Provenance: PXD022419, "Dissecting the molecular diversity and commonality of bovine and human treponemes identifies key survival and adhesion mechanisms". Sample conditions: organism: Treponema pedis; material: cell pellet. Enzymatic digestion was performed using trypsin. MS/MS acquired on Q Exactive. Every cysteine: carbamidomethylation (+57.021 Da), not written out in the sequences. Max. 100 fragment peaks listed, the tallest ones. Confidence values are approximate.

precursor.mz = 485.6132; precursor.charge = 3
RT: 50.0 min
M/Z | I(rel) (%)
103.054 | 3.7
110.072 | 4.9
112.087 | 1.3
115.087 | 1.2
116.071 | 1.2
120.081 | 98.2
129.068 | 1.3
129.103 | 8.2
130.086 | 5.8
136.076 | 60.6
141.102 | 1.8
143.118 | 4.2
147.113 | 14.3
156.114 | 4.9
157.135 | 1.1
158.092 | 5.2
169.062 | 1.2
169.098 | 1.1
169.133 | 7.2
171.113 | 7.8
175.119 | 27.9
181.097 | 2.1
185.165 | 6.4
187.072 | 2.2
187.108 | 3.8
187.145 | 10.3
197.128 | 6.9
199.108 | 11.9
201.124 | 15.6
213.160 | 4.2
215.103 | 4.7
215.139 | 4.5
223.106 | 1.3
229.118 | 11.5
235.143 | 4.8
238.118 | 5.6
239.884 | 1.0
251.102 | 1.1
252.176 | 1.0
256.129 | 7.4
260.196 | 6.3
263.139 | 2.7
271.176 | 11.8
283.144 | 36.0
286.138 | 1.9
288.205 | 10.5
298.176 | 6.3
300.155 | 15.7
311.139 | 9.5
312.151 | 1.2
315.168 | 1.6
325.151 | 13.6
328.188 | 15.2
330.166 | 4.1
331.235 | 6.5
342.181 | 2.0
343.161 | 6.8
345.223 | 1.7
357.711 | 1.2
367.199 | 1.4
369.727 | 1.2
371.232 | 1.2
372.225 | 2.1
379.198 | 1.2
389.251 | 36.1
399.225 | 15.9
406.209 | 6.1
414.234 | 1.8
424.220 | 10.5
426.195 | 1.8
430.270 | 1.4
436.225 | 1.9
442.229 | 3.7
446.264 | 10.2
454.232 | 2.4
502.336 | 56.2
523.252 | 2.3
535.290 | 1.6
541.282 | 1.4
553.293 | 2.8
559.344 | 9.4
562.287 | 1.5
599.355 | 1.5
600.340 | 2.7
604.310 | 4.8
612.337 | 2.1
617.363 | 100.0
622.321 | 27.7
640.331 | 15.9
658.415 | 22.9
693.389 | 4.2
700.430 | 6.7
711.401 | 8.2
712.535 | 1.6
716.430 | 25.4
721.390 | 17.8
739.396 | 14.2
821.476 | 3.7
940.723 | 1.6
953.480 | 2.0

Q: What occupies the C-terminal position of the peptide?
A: Residue: arginine (R).

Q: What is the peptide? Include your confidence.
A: VPTPTGSVVDLTIR, probability 99%

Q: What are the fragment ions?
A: y1 at 175.119; y2 at 288.205; y3 at 389.251; y4 at 502.336; y5 at 617.363; y6 at 716.430; b2 at 197.128; b3 at 298.176; b6 at 553.293; b7 at 640.331; b8 at 739.396; y1-NH3 at 158.092; y2-NH3 at 271.176; y3-NH3 at 372.225; y5-H2O at 599.355; y5-NH3 at 600.340; b6-H2O at 535.290; b7-H2O at 622.321; b8-H2O at 721.390; a2 at 169.133; a7 at 612.337; a8 at 711.401; PTG-H2O internal at 238.118; PTG internal at 256.129; TPT internal at 300.155; VDL internal at 328.188; DLT internal at 330.166; PTGS internal at 343.161; PTGSV internal at 442.229; PTPTG internal at 454.232; immonium R-NH3 at 112.087
Probably co-isolated: FYVIDAIK/2 at m/z 484.78, with y1 at 147.113; y2 at 260.196; b2 at 311.139; y3 at 331.235; y4 at 446.264; y5 at 559.344; y6 at 658.415; y7 at 821.476